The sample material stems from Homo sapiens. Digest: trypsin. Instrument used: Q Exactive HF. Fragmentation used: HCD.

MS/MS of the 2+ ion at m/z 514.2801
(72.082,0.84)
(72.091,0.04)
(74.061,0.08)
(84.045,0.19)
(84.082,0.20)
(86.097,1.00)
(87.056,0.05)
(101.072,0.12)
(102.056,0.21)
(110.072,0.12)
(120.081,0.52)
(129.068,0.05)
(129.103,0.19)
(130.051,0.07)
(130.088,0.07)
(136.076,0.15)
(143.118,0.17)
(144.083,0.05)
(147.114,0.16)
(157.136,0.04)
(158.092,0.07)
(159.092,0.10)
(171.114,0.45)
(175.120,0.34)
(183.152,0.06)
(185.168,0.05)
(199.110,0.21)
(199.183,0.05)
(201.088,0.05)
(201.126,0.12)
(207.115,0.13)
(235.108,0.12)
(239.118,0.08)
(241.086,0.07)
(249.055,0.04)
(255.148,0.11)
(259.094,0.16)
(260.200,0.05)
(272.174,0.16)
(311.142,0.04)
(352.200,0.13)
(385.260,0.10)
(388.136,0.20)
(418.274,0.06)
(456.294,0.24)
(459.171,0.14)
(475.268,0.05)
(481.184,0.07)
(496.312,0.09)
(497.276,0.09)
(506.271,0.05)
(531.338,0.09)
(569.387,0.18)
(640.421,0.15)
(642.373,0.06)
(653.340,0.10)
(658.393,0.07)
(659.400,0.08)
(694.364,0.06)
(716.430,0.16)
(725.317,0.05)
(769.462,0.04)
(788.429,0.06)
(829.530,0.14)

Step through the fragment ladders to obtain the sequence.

At charge 2+, a precursor m/z of 514.2801 gives a neutral mass of 1026.546 Da.

y series, C-terminal end first, starting from the mass of water plus a proton (19.018):
y1 175.120: +156.102 = R
y2 272.174: +97.054 = P
y3 385.260: +113.086 = L/I
y4 456.294: +71.034 = A
y5 569.387: +113.093 = L/I
y6 640.421: +71.034 = A
y7 769.462: +129.041 = E
From the last y ion up to MH+: 258.09 = maybe E + E

b ions: N-terminus first, starting mass one proton (1.007):
b1 130.051: +129.044 = maybe E
b2 259.094: +129.043 = E
b3 388.136: +129.042 = E
b4 459.171: +71.035 = A

Combined: [gap 129.044]EEALALPR. These steps give only the mass of each gap. L stands for leucine or isoleucine, which have the same mass.

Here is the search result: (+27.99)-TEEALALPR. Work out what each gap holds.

(+27.99)-T accounts for the 129.044 gap (calc. 129.043).
The peptide's calculated mass is 1026.535 Da.

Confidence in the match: high, 90%
Peak assignments: 74.061 (immonium T), 84.045 (immonium E-H2O), 86.097 (immonium L/I), 102.056 (a1), 130.051 (b1), 158.092 (y1-NH3), 175.120 (y1), 241.086 (b2-H2O), 255.148 (y2-NH3), 259.094 (b2), 272.174 (y2), 385.260 (y3), 388.136 (b3), 456.294 (y4), 459.171 (b4), 569.387 (y5), 640.421 (y6), 769.462 (y7)